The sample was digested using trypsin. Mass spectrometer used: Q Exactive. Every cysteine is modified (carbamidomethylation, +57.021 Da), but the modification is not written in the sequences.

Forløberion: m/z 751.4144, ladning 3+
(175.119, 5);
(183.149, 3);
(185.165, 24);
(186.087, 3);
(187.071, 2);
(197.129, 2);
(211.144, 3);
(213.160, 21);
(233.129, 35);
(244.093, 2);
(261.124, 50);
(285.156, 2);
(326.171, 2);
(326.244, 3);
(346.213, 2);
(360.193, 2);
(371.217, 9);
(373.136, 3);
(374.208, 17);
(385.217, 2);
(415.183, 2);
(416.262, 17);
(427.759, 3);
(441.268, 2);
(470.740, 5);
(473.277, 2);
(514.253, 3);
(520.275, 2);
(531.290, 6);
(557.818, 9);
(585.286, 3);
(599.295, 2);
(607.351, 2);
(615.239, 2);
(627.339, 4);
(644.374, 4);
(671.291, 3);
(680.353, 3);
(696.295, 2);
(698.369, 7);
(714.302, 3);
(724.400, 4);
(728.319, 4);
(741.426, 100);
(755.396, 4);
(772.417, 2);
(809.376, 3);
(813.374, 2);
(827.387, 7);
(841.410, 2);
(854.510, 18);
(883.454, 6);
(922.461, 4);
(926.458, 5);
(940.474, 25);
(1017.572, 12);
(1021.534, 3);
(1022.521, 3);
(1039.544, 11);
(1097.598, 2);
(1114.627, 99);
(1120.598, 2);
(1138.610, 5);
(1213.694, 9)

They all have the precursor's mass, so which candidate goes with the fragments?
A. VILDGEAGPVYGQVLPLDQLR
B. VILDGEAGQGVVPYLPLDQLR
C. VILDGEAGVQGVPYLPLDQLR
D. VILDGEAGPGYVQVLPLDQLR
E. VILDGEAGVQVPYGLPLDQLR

B, VILDGEAGQGVVPYLPLDQLR.

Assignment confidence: 99%
Peak assignments: y1+ (175.119) | internal LP-CO (183.149) | a2+ (185.165) | internal GQ (186.087) | internal GE (187.071) | internal VP (197.129) | internal LP (211.144) | b2+ (213.160) | internal PY-CO (233.129) | internal DQ (244.093) | internal PY (261.124) | internal QGV (285.156) | internal PLD (326.171) | b3+ (326.244) | internal VPY (360.193) | y6++ (371.217) | internal DGEA (373.136) | internal PYL (374.208) | internal LDGE (415.183) | y3+ (416.262) | y7++ (427.759) | b4+ (441.268) | internal VPYL (473.277) | y4+ (531.290) | y9++ (557.818) | y10++ (607.351) | b6+ (627.339) | y5+ (644.374) | b7+ (698.369) | y6-NH3+ (724.400) | y6+ (741.426) | b8+ (755.396) | y7+ (854.510) | b9+ (883.454) | b10-H2O+ (922.461) | b10+ (940.474) | y8+ (1017.572) | b11-H2O+ (1021.534) | b11-NH3+ (1022.521) | b11+ (1039.544) | y9-NH3+ (1097.598) | y9+ (1114.627) | b12-H2O+ (1120.598) | b12+ (1138.610) | y10+ (1213.694)